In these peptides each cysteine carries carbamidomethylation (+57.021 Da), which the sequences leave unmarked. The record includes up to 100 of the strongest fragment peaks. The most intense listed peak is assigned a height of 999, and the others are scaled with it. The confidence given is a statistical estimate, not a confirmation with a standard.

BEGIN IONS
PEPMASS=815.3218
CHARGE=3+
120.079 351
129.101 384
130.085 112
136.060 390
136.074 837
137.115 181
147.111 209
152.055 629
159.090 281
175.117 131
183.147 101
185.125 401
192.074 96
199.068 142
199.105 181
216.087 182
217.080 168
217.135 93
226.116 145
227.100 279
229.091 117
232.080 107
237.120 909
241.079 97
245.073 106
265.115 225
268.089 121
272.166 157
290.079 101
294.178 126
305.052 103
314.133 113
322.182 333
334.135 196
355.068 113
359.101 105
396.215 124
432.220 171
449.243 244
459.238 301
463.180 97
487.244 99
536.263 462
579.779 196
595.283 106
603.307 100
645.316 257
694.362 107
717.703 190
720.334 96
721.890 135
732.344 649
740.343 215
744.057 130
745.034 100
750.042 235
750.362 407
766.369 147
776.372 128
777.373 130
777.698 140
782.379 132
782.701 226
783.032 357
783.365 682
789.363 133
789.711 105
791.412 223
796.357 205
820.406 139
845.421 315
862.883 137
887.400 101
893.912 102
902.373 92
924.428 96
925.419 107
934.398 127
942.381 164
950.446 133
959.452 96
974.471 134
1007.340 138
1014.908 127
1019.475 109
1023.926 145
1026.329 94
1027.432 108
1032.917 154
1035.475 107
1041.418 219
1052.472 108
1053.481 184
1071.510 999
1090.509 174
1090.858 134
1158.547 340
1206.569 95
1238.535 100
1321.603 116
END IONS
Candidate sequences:
  TYS[Phospho]ECEDGTYSPEISWHHR[Label:13C(6)15N(4)] 98%
Calculated monoisotopic mass: 2442.9452 Da; Cleavages seen: 13 of 18; Measured neutral mass: 2442.944 Da
Peak annotations:
  185.125 y1 +R[Label:13C(6)15N(4)]
  322.182 y2 +H
  459.238 y3 +H
  645.316 y4 +W
  732.344 y5 +S
  845.421 y6 +I
  974.471 y7 +E
  1071.510 y8 +P
  536.263 y8^2+
  1158.547 y9 +S
  579.779 y9^2+
  1321.603 y10 +Y
  740.343 y12^2+ +GT
  942.381 y15^2+ +CED
  265.115 b2 +TY
  1041.418 y17-H3PO4^2+
  334.135 b3-H3PO4
  463.180 b4-H3PO4
  237.120 a2
  314.133 internal SPE
  136.074 imm Y
  159.090 imm W

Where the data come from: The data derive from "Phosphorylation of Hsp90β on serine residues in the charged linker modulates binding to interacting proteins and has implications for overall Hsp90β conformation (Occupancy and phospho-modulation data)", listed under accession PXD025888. The analysed material came from Homo sapiens. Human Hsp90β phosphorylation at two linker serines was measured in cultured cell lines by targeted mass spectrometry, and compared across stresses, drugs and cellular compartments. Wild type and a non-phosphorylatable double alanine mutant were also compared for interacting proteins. Spectrometer: Orbitrap Fusion.